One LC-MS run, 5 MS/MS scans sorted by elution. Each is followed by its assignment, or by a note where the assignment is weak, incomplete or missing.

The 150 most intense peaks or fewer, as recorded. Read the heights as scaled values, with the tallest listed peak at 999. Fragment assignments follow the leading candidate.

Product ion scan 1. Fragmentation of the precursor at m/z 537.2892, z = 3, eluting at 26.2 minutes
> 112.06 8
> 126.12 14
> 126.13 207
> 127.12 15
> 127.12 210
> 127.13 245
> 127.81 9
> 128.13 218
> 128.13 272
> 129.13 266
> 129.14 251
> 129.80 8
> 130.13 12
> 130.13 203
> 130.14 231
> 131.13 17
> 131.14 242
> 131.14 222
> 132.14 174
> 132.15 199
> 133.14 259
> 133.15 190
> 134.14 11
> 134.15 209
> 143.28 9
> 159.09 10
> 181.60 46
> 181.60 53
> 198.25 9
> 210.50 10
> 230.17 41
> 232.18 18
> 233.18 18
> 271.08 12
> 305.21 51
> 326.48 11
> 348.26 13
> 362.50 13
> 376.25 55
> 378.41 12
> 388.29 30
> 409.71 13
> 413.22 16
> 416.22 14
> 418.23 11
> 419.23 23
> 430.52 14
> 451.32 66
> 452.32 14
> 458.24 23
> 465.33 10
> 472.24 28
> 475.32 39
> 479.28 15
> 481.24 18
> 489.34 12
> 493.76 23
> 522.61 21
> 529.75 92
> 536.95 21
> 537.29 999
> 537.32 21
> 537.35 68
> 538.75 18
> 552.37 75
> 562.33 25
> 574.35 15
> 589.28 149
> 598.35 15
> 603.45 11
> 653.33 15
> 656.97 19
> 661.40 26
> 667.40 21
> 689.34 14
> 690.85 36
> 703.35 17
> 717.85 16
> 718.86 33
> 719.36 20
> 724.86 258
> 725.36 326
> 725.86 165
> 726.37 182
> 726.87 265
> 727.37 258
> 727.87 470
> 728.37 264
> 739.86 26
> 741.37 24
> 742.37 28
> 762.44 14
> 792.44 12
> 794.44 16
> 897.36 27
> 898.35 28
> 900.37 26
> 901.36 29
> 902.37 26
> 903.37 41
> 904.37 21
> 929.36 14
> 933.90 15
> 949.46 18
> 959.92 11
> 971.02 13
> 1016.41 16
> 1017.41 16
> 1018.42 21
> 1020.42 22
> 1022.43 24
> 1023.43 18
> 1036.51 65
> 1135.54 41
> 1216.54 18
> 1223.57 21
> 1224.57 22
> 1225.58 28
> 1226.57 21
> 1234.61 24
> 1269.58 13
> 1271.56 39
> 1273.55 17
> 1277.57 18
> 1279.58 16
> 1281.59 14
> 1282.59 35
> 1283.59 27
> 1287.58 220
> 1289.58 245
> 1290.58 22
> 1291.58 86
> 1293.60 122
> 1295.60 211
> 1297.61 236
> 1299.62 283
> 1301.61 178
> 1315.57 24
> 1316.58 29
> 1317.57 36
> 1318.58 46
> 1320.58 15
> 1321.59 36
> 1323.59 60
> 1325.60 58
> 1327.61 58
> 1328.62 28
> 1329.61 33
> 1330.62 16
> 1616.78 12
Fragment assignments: reporter at 126.12, reporter at 126.13, reporter at 127.12, reporter at 127.12, reporter at 127.13, reporter at 128.13, reporter at 128.13, reporter at 129.13, reporter at 129.14, reporter at 130.13, reporter at 130.13, reporter at 130.14, reporter at 131.13, reporter at 131.14, reporter at 131.14, reporter at 132.14, reporter at 132.15, reporter at 133.14, reporter at 133.15, reporter at 134.14, reporter at 134.15, immonium W at 159.09, cleaved tag at 305.21, a1 at 348.26, b1 at 376.25, y4(2+) at 409.71, y1 at 451.32, y1 iso1 at 452.32, b2 at 475.32, precursor(3+) at 537.29, y2 at 552.37, b3 at 661.40, y3 at 667.40, b4 at 792.44, y5 at 949.46, y6 at 1135.54, y7 at 1234.61
Likeliest peptide: [TMTpro]-AVWMEDTK[TMTpro] + a sodium ion in place of a proton (+21.982 Da) (site open)
Confidence in the match: low, 40%

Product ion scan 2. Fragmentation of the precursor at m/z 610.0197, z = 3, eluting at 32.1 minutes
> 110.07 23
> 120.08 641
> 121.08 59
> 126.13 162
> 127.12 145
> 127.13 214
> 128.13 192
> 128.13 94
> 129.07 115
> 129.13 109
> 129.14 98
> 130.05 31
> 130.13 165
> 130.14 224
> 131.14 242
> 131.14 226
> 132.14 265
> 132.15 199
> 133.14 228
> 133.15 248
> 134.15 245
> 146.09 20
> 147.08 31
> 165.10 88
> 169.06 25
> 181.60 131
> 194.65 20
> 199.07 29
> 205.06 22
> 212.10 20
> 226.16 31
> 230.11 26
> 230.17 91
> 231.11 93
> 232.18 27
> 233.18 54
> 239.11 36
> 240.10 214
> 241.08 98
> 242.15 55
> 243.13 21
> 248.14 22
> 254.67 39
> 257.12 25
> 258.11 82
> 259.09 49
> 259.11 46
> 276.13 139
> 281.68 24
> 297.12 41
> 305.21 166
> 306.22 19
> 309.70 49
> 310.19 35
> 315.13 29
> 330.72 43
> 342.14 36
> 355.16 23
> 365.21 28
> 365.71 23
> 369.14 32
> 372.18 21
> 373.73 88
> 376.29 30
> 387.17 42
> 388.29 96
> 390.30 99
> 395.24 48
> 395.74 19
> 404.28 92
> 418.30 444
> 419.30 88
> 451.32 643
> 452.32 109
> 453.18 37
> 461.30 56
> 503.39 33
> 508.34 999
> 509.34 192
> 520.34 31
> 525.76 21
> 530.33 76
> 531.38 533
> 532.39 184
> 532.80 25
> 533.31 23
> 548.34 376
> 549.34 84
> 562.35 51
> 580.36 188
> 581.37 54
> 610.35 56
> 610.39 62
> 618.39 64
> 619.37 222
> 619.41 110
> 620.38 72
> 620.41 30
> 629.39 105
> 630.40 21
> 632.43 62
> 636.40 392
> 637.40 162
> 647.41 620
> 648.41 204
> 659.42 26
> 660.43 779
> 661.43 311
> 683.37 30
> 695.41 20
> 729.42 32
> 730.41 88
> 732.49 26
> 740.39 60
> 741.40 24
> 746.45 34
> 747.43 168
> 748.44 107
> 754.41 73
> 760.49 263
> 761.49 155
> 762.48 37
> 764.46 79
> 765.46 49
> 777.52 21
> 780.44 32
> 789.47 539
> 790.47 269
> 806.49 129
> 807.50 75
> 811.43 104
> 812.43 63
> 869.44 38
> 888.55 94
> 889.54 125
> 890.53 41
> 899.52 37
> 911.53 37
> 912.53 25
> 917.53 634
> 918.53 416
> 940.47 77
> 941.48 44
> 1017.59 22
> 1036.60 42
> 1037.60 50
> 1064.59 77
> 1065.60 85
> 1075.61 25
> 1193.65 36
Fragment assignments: immonium F at 120.08, immonium F iso1 at 121.08, reporter at 126.13, reporter at 127.12, reporter at 127.13, reporter at 128.13, reporter at 128.13, reporter at 129.13, reporter at 129.14, reporter at 130.13, reporter at 130.14, reporter at 131.14, reporter at 131.14, reporter at 132.14, reporter at 132.15, reporter at 133.14, reporter at 133.15, reporter at 134.15, y1(2+) at 226.16, int EQ-CO at 230.11, int EQ-H2O at 240.10, int EE-H2O at 241.08, int LE at 243.13, int QF-CO at 248.14, y2(2+) at 254.67, int QQ at 257.12, int EQ at 258.11, int EE at 259.09, int QF at 276.13, cleaved tag at 305.21, cleaved tag iso1 at 306.22, y3-NH3(2+) at 310.19, int LEE at 372.18, a1 at 390.30, b1 at 418.30, b1 iso1 at 419.30, y1 at 451.32, y1 iso1 at 452.32, a2 at 503.39, y2 at 508.34, y2 iso1 at 509.34, b2 at 531.38, b2 iso1 at 532.39, y3-H2O at 618.39, y3-NH3 at 619.37, y3-NH3 iso1 at 620.38, a3 at 632.43, y3 at 636.40, y3 iso1 at 637.40, b3 at 660.43, b3 iso1 at 661.43, y4-H2O at 746.45, y4-NH3 at 747.43, y4-NH3 iso1 at 748.44, y4 at 764.46, y4 iso1 at 765.46, b4 at 789.47, b4 iso1 at 790.47, a5 at 889.54, a5 iso1 at 890.53, b5-H2O at 899.52, y5 at 911.53, y5 iso1 at 912.53, b5 at 917.53, b5 iso1 at 918.53, a6 at 1036.60, a6 iso1 at 1037.60, b6 at 1064.59, b6 iso1 at 1065.60
Likeliest peptide: [TMTpro]-LLEEQFQQGK[TMTpro]
Confidence in the match: high, 99%
Mods: a TMTpro tag on the N-terminus and a TMTpro tag on K10
Molecular formula: C70[13C]14H136N16[15N]4O24
Cleavages seen: 9 of 9
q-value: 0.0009

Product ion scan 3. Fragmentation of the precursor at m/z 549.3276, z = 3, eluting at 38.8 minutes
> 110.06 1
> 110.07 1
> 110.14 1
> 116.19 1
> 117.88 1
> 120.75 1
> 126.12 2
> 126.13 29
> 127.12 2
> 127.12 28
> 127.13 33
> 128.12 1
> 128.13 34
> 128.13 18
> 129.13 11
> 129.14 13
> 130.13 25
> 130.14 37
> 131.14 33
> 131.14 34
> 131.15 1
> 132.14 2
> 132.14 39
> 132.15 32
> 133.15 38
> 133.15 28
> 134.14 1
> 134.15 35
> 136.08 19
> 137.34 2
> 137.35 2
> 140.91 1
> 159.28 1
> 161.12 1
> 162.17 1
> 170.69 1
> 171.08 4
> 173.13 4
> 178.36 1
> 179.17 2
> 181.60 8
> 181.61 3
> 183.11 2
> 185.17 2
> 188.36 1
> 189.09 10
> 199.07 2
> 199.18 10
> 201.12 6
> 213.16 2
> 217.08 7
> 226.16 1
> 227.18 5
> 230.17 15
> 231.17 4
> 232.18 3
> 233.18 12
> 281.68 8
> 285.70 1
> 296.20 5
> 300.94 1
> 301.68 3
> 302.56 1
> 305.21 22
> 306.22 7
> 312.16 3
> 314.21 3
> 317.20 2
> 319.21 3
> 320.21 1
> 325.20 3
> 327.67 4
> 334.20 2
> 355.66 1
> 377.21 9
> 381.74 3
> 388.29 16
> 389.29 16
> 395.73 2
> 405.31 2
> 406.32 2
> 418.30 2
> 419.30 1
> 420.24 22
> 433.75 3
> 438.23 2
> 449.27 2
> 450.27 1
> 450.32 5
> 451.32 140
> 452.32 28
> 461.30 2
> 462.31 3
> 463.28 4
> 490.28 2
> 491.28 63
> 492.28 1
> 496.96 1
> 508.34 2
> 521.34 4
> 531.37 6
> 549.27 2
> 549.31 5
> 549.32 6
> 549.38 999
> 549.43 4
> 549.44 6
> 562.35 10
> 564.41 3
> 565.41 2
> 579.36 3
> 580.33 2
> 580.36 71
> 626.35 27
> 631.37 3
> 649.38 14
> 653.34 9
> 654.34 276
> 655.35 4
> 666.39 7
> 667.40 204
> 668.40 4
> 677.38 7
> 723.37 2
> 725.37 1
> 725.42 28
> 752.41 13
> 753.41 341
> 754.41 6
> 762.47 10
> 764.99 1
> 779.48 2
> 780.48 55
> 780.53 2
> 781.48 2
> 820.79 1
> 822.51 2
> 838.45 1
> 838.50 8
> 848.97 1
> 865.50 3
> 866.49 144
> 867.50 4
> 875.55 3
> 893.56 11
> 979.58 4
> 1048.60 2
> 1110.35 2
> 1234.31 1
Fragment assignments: reporter at 126.12, reporter at 126.13, reporter at 127.12, reporter at 127.12, reporter at 127.13, reporter at 128.12, reporter at 128.13, reporter at 128.13, reporter at 129.13, reporter at 129.14, reporter at 130.13, reporter at 130.14, reporter at 131.14, reporter at 131.14, reporter at 131.15, reporter at 132.14, reporter at 132.14, reporter at 132.15, reporter at 133.15, reporter at 133.15, reporter at 134.14, reporter at 134.15, immonium Y at 136.08, int LS-CO at 173.13, int LS-H2O at 183.11, int VL-CO at 185.17, int SE-CO at 189.09, int SE-H2O at 199.07, int LL-CO at 199.18, int LS at 201.12, int VL at 213.16, int SE at 217.08, y1(2+) at 226.16, int LL at 227.18, y2-H2O(2+) at 281.68, int LLS-H2O at 296.20, cleaved tag at 305.21, cleaved tag iso1 at 306.22, int LLS at 314.21, y3-H2O(2+) at 325.20, y3(2+) at 334.20, y4-H2O(2+) at 381.74, b1 at 420.24, y1 at 451.32, y1 iso1 at 452.32, a2 at 463.28, b2 at 491.28, b2 iso1 at 492.28, y2-H2O at 562.35, y2 at 580.36, a3 at 626.35, y3-H2O at 649.38, b3 at 654.34, b3 iso1 at 655.35, y3 at 667.40, y3 iso1 at 668.40, a4 at 725.42, b4 at 753.41, b4 iso1 at 754.41, y4-H2O at 762.47, y4 at 780.48, y4 iso1 at 781.48, a5 at 838.50, b5 at 866.49, b5 iso1 at 867.50, y5-H2O at 875.55, y5 at 893.56, b6 at 979.58, b7-H2O at 1048.60
Likeliest peptide: [TMTpro]-DAYVLLSEK[TMTpro]
Confidence in the match: high, 99%
Mods: a TMTpro tag on the N-terminus and a TMTpro tag on K9
Molecular formula: C63[13C]14H126N12[15N]4O22
Cleavages seen: 8 of 8
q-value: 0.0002

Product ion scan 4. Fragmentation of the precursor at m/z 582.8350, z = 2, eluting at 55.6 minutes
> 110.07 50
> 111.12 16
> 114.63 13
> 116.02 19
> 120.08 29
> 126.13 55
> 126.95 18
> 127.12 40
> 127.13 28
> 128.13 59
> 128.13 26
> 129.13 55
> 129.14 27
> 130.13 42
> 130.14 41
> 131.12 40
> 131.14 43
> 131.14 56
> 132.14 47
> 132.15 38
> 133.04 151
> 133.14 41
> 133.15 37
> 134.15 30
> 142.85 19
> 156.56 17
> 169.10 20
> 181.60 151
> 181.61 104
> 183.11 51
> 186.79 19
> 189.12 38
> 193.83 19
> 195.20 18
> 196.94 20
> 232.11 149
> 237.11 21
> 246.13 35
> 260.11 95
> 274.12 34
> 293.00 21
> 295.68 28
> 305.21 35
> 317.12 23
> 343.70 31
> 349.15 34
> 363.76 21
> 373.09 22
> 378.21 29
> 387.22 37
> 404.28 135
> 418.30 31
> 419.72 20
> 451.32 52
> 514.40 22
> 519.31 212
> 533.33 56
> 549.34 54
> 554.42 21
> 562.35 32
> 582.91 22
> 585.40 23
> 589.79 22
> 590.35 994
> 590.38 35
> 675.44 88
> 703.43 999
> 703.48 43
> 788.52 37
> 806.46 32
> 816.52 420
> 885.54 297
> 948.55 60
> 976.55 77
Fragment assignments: reporter at 126.13, reporter at 127.12, reporter at 127.13, reporter at 128.13, reporter at 128.13, reporter at 129.13, reporter at 129.14, reporter at 130.13, reporter at 130.14, reporter at 131.14, reporter at 131.14, reporter at 132.14, reporter at 132.15, immonium C(cam) at 133.04, reporter at 133.14, reporter at 133.15, reporter at 134.15, y2 at 189.12, int C[Carbamidomethyl]V-CO at 232.11, int LC[Carbamidomethyl]-CO at 246.13, int C[Carbamidomethyl]V at 260.11, int LC[Carbamidomethyl] at 274.12, cleaved tag at 305.21, y3 at 349.15, b1 at 404.28, b2 at 519.31, a3 at 562.35, b3 at 590.35, a4 at 675.44, b4 at 703.43, a5 at 788.52, b5 at 816.52, a6 at 948.55, b6 at 976.55
Likeliest peptide: [TMTpro]-VDAILC[Carbamidomethyl]VA
Confidence in the match: high, 99%
Mods: a TMTpro tag on the N-terminus and carbamidomethylation on C6
Molecular formula: C45[13C]7H90N10[15N]2O15S
Cleavages seen: 6 of 7
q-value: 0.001

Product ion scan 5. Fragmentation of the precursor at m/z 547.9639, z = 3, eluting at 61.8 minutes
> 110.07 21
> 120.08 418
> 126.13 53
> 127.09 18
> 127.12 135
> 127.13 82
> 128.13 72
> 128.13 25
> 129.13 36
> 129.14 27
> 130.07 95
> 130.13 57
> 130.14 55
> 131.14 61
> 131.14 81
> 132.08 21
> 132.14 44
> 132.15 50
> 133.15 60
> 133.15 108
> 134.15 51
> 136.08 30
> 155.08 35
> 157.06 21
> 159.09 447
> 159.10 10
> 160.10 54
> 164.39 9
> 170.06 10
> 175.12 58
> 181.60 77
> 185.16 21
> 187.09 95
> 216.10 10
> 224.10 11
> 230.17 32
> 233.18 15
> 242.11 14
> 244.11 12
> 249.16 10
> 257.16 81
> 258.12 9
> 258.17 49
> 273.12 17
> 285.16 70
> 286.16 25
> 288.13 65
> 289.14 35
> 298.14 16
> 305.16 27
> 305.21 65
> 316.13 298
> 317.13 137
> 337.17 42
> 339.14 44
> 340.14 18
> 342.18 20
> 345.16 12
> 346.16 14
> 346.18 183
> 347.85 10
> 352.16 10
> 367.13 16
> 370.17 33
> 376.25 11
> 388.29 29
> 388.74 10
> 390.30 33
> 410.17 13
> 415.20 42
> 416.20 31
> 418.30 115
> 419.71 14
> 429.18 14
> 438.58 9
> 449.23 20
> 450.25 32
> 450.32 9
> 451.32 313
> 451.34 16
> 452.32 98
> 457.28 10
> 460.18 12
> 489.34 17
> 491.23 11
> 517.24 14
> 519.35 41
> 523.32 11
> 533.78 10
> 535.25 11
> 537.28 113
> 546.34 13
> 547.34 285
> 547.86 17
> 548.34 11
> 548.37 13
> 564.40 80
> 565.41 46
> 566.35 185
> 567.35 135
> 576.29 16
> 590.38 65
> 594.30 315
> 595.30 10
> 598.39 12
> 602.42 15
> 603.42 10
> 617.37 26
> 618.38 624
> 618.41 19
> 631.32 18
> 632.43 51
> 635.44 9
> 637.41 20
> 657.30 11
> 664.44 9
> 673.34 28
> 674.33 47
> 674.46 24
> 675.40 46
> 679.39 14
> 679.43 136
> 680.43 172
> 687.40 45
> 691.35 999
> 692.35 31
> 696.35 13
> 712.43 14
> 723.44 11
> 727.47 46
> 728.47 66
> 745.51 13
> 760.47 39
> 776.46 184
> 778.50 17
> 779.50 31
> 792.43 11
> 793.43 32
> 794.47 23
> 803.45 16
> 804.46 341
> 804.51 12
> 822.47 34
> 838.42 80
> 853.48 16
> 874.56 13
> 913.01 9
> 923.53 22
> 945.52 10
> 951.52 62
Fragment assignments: immonium F at 120.08, reporter at 126.13, int PG-CO at 127.09, reporter at 127.12, reporter at 127.13, reporter at 128.13, reporter at 128.13, reporter at 129.13, reporter at 129.14, reporter at 130.13, reporter at 130.14, reporter at 131.14, reporter at 131.14, reporter at 132.14, reporter at 132.15, reporter at 133.15, reporter at 133.15, reporter at 134.15, int PG at 155.08, immonium W at 159.09, immonium W iso1 at 160.10, y1 at 175.12, int SGA at 216.10, int PGS-H2O at 224.10, int PGS at 242.11, int AW at 258.12, int GSGA at 273.12, y2-NH3 at 305.16, cleaved tag at 305.21, y7-H2O(2+) at 337.17, y7(2+) at 346.18, int PGSGA at 370.17, a1 at 390.30, b1 at 418.30, y8(2+) at 419.71, y4 at 450.25, int PGSGAF at 517.24, a2 at 519.35, y5 at 537.28, y6-H2O at 576.29, a3 at 590.38, y6 at 594.30, y6 iso1 at 595.30, b3 at 618.38, y7-H2O at 673.34, y7-NH3 at 674.33, y7 at 691.35, y7 iso1 at 692.35, a4 at 776.46, b4 at 804.46, y8 at 838.42, a5 at 923.53, b5 at 951.52
Likeliest peptide: [TMTpro]-LEAWFPGSGAFR
Confidence in the match: high, 98%
Mods: a TMTpro tag on the N-terminus
Molecular formula: C72[13C]7H113N17[15N]2O19
Cleavages seen: 8 of 11
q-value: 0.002

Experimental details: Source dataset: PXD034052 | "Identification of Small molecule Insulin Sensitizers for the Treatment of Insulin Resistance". Sample source (organism): Mus musculus. The sample: multiplex: pooled TMTpro-16plex channels of mixed experimental conditions. Digestion: trypsin. Instrument and fragmentation method: Orbitrap Eclipse, HCD.